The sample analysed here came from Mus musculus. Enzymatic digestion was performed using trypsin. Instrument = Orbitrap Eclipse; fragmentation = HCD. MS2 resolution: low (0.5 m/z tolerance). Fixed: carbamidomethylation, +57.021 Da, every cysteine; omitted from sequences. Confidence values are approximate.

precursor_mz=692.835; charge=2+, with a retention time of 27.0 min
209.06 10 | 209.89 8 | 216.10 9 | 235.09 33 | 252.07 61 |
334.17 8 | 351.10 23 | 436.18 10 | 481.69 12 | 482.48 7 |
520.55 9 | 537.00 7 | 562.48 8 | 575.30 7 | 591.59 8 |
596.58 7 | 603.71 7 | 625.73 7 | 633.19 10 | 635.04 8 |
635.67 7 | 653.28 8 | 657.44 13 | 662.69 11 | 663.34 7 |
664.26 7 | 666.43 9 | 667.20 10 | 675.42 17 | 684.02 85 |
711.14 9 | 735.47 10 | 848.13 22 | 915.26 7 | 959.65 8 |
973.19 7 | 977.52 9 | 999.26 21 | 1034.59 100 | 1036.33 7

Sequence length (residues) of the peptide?
12 residues in total.

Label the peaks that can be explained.
  575.30 y5
  735.47 y6 +C
  977.52 y8 +EL
  1034.59 y9 +G
  252.07 b2 +NH
  351.10 b3 +V
  537.00 b5 +GE
  959.65 y8-H2O
  235.09 b2-NH3
  334.17 b3-NH3
  633.19 b6-NH3
  684.02 precursor-H2O 2+

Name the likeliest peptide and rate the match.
{"NHVGELCGETLR": "very strong, 99%"}

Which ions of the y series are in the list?
y5, y6, y8 and y9.

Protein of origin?
Integrator complex subunit 5 (Ints5, Q8CHT3), residues 478 to 489.